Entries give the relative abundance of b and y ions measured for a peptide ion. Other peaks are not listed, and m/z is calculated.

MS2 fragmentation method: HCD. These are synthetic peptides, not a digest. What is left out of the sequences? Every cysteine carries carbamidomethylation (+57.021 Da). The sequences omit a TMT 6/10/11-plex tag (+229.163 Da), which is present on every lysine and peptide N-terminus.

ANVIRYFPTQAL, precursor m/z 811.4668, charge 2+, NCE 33
132.10:8 [y1+]
301.21:22 [b1+]
331.20:7 [y3+]
415.25:15 [b2+]
432.25:4 [y4+]
473.79:4 [b6++]
514.32:18 [b3+]
529.30:29 [y5+]
547.32:20 [b7++]
595.85:9 [b8++]
627.40:8 [b4+]
646.37:18 [b9++]
676.37:7 [y6+]
710.40:100 [b10++]
745.92:69 [b11++]
783.50:9 [b5+]
946.57:3 [b6+]
995.53:7 [y8+]
1093.64:19 [b7+]
1108.61:8 [y9+]
1207.68:4 [y10+]
1291.74:7 [b9+]
1321.73:13 [y11+]
1419.79:3 [b10+]

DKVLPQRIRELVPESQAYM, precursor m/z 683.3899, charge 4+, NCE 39
150.06:85 [y1+]
313.12:87 [y2+]
345.20:43 [b1+]
351.73:9 [b2++]
401.27:24 [b3++]
432.61:7 [b7+++]
457.81:49 [b4++]
470.31:24 [b8+++]
506.33:3 [b5++]
522.34:13 [b9+++]
565.35:34 [b10+++]
570.36:6 [b6++]
603.05:40 [b11+++]
636.07:40 [b12+++]
648.41:9 [b7++]
668.42:24 [b13+++]
702.46:69 [b2+]
704.96:3 [b8++]
711.44:84 [b14+++]
740.45:74 [b15+++]
783.13:100 [b16+++]
806.81:21 [b17+++]
847.53:7 [b10++]
904.07:7 [b11++]
914.61:7 [b4+]
953.60:7 [b12++]
1066.65:7 [b14++]
1110.17:6 [b15++]

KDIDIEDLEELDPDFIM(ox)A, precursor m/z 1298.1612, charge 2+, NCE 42
237.09:41 [y2+]
350.17:9 [y3+]
587.43:27 [b1+]
702.46:89 [b2+]
765.43:39 [b9++]
815.54:11 [b3+]
829.95:14 [b10++]
930.57:100 [b4+]
944.00:5 [b12++]
1043.65:7 [b5+]
1172.69:11 [b6+]
1287.72:36 [b7+]

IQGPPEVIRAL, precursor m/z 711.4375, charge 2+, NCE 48
132.10:8 [y1+]
203.14:5 [y2+]
343.25:66 [b1+]
359.24:17 [y3+]
471.31:52 [b2+]
472.32:13 [y4+]
528.33:100 [b3+]
571.39:18 [y5+]
610.37:2 [b9++]
625.39:8 [b4+]
700.44:3 [y6+]
722.44:1 [b5+]
797.49:8 [y7+]
851.48:39 [b6+]
894.54:10 [y8+]
950.55:9 [b7+]
951.56:11 [y9+]
1079.62:8 [y10+]

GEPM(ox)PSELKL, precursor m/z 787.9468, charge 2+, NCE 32
287.19:10 [b1+]
416.23:100 [b2+]
458.29:3 [y6++]
489.36:13 [y2+]
513.29:4 [b3+]
580.33:6 [y8++]
602.44:13 [y3+]
660.32:9 [b4+]
722.40:16 [b9++]
818.52:2 [y5+]
915.57:23 [y6+]
973.45:3 [b7+]
1086.53:1 [b8+]
1159.66:10 [y8+]

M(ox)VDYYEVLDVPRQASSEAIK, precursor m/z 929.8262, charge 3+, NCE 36
376.28:22 [y1+]
377.21:6 [b1+]
476.27:2 [b2+]
489.36:5 [y2+]
560.40:12 [y3+]
591.30:6 [b3+]
609.85:1 [y9++]
658.38:15 [y10++]
689.44:3 [y4+]
707.91:100 [y11++]
754.36:5 [b4+]
765.43:4 [y12++]
776.47:5 [y5+]
821.97:5 [y13++]
863.50:10 [y6+]
871.50:12 [y14++]
917.43:3 [b5+]
934.54:7 [y7+]
936.03:7 [y15++]
1017.56:8 [y16++]
1046.47:7 [b6+]
1062.60:7 [y8+]
1099.09:28 [y17++]
1145.54:4 [b7+]
1156.60:10 [y18++]
1206.14:11 [y19++]
1373.65:7 [b9+]
1414.82:4 [y11+]
1529.85:2 [y12+]

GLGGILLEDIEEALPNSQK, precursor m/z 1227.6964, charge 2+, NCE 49
287.19:48 [b1+]
376.28:17 [y1+]
400.28:25 [b2+]
457.30:36 [b3+]
504.33:6 [y2+]
514.32:100 [b4+]
591.37:9 [y3+]
627.40:62 [b5+]
705.41:4 [y4+]
740.49:45 [b6+]
802.46:13 [y5+]
853.57:11 [b7+]
982.61:6 [b8+]
1097.64:28 [b9+]
1210.72:2 [b10+]
1339.77:3 [b11+]

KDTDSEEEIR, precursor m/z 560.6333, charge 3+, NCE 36
175.12:45 [y1+]
288.20:68 [y2+]
351.73:46 [b2++]
417.25:4 [y3+]
459.77:50 [b4++]
503.28:6 [b5++]
546.29:11 [y4+]
567.81:18 [b6++]
632.33:41 [b7++]
696.85:100 [b8++]
753.39:13 [b9++]
877.39:4 [y7+]
978.44:14 [y8+]

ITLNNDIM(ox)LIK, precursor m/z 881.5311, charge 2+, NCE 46
343.25:100 [b1+]
376.28:87 [y1+]
444.30:90 [b2+]
489.36:33 [y2+]
557.39:33 [b3+]
602.44:19 [y3+]
671.43:31 [b4+]
785.47:13 [b5+]
900.50:91 [b6+]
1013.58:12 [b7+]

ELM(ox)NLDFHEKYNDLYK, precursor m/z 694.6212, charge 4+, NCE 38
359.21:31 [b1+]
376.28:100 [y1+]
472.30:48 [b2+]
539.34:81 [y2+]
556.64:49 [y9+++]
577.98:5 [b10+++]
605.67:23 [y10+++]
619.33:30 [b3+]
652.42:66 [y3+]
681.70:11 [y12+++]
701.41:53 [y7++]
708.69:13 [b13+++]
733.38:41 [b4+]
765.93:85 [y8++]
767.45:30 [y4+]
834.46:43 [y9++]
846.46:10 [b5+]
881.49:23 [y5+]
908.00:15 [y10++]
961.49:31 [b6+]
965.51:18 [y11++]
1044.56:29 [y6+]
1108.55:12 [b7+]

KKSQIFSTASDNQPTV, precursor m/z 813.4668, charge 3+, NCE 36
219.13:47 [y2+]
316.19:100 [y3+]
472.85:3 [b2++]
580.39:25 [b4++]
587.43:7 [b1+]
636.93:33 [b5++]
710.47:23 [b6++]
753.98:27 [b7++]
804.51:26 [b8++]
840.03:28 [b9++]
883.54:15 [b10++]
941.06:55 [b11++]
998.08:41 [b12++]
1062.11:21 [b13++]
1159.78:5 [b4+]

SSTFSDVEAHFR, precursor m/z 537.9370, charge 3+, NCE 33
175.12:20 [y1+]
230.13:10 [y3++]
265.65:16 [y4++]
317.20:4 [b1+]
322.19:20 [y2+]
330.17:7 [y5++]
379.70:14 [y6++]
404.23:10 [b2+]
437.21:6 [y7++]
459.25:29 [y3+]
480.73:7 [y8++]
505.28:77 [b3+]
530.28:70 [y4+]
652.35:34 [b4+]
659.33:89 [y5+]
739.38:12 [b5+]
758.39:30 [y6+]
854.41:100 [b6+]
873.42:20 [y7+]
953.48:9 [b7+]
960.45:16 [y8+]
1082.52:5 [b8+]

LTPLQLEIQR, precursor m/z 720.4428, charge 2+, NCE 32
175.12:32 [y1+]
303.18:5 [y2+]
343.25:63 [b1+]
416.26:25 [y3+]
444.30:67 [b2+]
498.80:2 [y8++]
545.30:4 [y4+]
549.32:4 [y9++]
654.44:14 [b4+]
658.39:8 [y5+]
782.50:32 [b5+]
786.45:8 [y6+]
895.58:14 [b6+]
899.53:4 [y7+]
996.58:100 [y8+]
1024.62:43 [b7+]
1097.63:59 [y9+]
1137.71:14 [b8+]
1265.77:12 [b9+]